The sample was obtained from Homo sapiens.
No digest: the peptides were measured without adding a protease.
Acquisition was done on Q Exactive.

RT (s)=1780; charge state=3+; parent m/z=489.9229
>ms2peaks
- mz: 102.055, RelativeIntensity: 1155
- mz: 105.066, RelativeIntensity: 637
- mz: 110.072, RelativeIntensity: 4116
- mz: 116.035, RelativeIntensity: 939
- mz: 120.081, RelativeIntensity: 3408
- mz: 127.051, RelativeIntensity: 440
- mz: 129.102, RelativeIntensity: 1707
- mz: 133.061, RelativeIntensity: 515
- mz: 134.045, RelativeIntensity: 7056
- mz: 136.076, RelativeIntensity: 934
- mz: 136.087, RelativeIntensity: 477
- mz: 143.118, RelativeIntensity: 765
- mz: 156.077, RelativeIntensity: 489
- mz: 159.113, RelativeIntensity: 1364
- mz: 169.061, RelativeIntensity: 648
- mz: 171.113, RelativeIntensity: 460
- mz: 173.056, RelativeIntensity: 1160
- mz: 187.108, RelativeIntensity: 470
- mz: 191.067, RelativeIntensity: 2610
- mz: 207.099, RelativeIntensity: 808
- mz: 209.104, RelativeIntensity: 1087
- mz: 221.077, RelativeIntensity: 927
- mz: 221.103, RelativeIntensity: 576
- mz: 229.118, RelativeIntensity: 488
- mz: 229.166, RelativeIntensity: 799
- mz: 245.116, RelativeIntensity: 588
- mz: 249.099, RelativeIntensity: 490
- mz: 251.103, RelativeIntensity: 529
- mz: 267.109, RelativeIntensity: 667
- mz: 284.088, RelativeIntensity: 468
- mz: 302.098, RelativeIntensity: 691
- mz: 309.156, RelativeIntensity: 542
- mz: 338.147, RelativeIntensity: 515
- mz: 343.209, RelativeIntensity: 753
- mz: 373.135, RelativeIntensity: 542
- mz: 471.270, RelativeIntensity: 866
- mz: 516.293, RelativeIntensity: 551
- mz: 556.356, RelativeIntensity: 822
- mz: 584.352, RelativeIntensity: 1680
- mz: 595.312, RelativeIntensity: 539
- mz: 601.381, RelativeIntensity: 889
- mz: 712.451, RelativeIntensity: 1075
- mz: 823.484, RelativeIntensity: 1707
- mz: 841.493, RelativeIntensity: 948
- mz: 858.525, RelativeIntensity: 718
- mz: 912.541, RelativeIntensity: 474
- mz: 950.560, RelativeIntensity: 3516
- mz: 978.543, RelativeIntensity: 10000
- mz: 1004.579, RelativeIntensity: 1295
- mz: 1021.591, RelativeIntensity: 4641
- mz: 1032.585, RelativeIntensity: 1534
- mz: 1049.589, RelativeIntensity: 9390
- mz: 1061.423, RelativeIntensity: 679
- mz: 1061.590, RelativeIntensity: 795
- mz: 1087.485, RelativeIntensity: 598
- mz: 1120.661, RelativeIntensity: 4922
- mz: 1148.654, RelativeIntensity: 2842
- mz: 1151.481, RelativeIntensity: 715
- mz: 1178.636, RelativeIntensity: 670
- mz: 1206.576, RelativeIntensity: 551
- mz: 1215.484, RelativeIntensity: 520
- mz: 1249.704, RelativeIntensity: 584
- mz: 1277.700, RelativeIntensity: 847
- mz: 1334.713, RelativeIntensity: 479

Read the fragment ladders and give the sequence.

The 3+ precursor ion, m/z 489.9229, has neutral mass 1466.747 Da.

b series, read from the N-terminus, beginning at a proton (1.007):
b2 187.108: +186.101 = a gap that could be S + V
b3 343.209: +156.101 = R
b4 471.270: +128.061 = Q
b5 584.352: +113.082 = L/I
b6 712.451: +128.099 = K
b7 841.493: +129.042 = E
b8 978.543: +137.050 = H
b9 1049.589: +71.046 = A
b10 1148.654: +99.065 = V
b11 1277.700: +129.046 = E
b12 1334.713: +57.013 = G
(MH+ - H2O) less the final b ion: 115.03 = D

Together the steps give {186.101}RQLKEHAVEGD, with each open stretch written as its mass. I and L are not distinguished.

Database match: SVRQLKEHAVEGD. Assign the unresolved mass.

- SV: calculated 186.100, observed 186.101
Total: 1466.748 Da calculated, 1466.747 Da from the precursor.

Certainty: 99%
Ions assigned:
ion	m/z
y1	134.045
y2	191.067
b2	187.108
b3	343.209
b4	471.270
b5	584.352
b6	712.451
b7	841.493
b8	978.543
b9	1049.589
b10	1148.654
b11	1277.700
b12	1334.713
y1-18	116.035
y2-18	173.056
y3-18	302.098
b7-18	823.484
b9-18^2	516.293
a2	159.113
a5	556.356
a8	950.560
a9	1021.591
a10	1120.661
a11	1249.704
int. AV-28	143.118
int. AV	171.113
int. HA	209.104
int. VE	229.118
int. EH-18	249.099
int. EH	267.109
int. EHA	338.147
Imm-E	102.055
Imm-H	110.072